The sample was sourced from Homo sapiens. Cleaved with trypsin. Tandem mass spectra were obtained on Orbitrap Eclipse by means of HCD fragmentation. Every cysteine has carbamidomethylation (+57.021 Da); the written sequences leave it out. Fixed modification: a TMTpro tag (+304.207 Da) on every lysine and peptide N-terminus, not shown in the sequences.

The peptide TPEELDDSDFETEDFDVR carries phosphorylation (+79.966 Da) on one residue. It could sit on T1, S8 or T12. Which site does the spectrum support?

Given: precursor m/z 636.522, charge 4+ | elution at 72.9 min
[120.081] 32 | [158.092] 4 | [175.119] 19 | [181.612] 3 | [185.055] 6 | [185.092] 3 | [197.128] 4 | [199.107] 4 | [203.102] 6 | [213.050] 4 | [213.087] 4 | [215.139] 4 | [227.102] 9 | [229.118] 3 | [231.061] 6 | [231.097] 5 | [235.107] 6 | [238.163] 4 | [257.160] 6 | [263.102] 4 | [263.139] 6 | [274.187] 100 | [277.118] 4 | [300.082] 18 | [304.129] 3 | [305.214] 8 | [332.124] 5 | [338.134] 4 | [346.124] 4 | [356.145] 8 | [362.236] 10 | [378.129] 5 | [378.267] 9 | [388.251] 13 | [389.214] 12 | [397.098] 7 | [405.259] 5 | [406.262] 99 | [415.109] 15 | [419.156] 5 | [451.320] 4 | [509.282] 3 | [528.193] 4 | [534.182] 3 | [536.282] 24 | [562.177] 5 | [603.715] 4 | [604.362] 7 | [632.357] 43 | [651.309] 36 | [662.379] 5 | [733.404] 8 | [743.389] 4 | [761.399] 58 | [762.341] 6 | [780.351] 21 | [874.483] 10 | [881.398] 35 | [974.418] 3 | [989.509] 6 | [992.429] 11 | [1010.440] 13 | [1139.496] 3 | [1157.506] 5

The signal assigned to y7+ at 881.398, y8+ at 1010.440 and y9+ at 1157.506 is compatible with S8 and not with T12. The evidence from b1+ at 406.262, b3+ at 632.357 and b4+ at 761.399 fits S8 and not T1. S8 is the modified position, so the peptide reads TPEELDDS(ph)DFETEDFDVR.

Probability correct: 0.99
Fragment matches:
m/z 120.081: Imm-F
m/z 158.092: y1-NH3+
m/z 175.119: y1+
m/z 199.107: PE-CO internal
m/z 203.102: ET-CO internal
m/z 213.087: ET-H2O internal
m/z 227.102: PE internal
m/z 229.118: LD internal
m/z 231.061: DD internal
m/z 231.097: ET internal
m/z 235.107: DF-CO internal
m/z 257.160: y2-NH3+
m/z 263.102: DF internal
m/z 274.187: y2+
m/z 277.118: FE internal
m/z 305.214: cleaved tag
m/z 338.134: PEE-H2O internal
m/z 346.124: TED internal
m/z 356.145: PEE internal
m/z 378.129: DFD internal
m/z 378.267: a1+
m/z 389.214: y3+
m/z 406.262: b1+
m/z 536.282: y4+
m/z 604.362: a3+
m/z 632.357: b3+
m/z 651.309: y5+
m/z 733.404: a4+
m/z 743.389: b4-H2O+
m/z 761.399: b4+
m/z 762.341: y6-H2O+
m/z 780.351: y6+
m/z 874.483: b5+
m/z 881.398: y7+
m/z 989.509: b6+
m/z 992.429: y8-H2O+
m/z 1010.440: y8+
m/z 1139.496: y9-H2O+
m/z 1157.506: y9+